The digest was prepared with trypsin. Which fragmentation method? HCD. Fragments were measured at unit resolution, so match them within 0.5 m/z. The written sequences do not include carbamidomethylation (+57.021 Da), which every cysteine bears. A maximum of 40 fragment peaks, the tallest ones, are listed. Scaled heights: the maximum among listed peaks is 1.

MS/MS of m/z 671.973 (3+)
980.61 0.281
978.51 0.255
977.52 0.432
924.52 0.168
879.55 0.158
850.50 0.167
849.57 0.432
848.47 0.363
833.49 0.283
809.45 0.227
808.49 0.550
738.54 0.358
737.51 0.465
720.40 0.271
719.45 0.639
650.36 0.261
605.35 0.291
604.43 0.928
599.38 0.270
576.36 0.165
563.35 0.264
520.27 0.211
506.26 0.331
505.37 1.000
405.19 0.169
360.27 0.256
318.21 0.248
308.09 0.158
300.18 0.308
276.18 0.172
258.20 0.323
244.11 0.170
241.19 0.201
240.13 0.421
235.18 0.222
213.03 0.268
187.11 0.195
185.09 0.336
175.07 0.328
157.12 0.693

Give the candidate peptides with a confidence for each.
EKPDFCFLEEDVGICR, 99%

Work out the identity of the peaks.
y4: 505.37
y5: 604.43
y1-H2O: 157.12
y6: 719.45
y8: 977.52
y7: 848.47
y4 M+1: 506.26
y1: 175.07
b2: 258.20
y5 M+1: 605.35
y6 M+1: 720.40
b5-H2O: 599.38
y6++: 360.27
y8 M+1: 978.51
y2-NH3: 318.21
b7: 924.52

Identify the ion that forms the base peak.
Identity of m/z 505.37: y4 - the last 4 residues (GICR), charge 1+.

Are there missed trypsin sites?
Count: 0.

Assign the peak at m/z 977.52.
m/z 977.52 is y8: the last 8 residues (EEDVGICR), charge 1+.